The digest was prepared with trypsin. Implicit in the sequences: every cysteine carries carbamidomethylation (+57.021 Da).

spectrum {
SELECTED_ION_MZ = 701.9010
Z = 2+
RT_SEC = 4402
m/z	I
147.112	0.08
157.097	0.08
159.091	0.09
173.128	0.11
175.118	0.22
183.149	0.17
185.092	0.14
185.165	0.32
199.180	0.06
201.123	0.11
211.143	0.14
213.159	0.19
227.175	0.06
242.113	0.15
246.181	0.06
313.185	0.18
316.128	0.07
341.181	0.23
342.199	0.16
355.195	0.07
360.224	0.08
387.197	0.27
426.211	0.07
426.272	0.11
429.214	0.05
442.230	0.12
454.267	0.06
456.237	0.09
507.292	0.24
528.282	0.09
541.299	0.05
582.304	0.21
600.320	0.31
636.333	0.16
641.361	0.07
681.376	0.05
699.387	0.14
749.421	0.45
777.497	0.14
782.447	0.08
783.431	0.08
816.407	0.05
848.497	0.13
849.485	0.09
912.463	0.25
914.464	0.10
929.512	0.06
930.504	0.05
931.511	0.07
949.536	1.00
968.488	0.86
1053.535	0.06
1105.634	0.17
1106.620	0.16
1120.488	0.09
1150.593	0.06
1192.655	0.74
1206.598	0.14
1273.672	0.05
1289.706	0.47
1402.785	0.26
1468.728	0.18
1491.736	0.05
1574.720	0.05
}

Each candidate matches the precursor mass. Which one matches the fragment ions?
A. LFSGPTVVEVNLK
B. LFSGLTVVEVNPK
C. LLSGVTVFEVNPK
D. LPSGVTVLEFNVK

D = LPSGVTVLEFNVK. Matched ions (b and y): 3 for A, 2 for B, 3 for C and 14 for D.

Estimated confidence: high
Fragment ions:
147.112 y1
246.181 y2
360.224 y3
507.292 y4
636.333 y5
749.421 y6
848.497 y7
949.536 y8
1105.634 y10
1192.655 y11
1289.706 y12
211.143 b2
355.195 b4
454.267 b5
931.511 y8-H2O
183.149 a2
426.272 a5
1402.785 p
242.113 internal-PSG
341.181 internal-PSGV
442.230 internal-PSGVT
541.299 internal-PSGVTV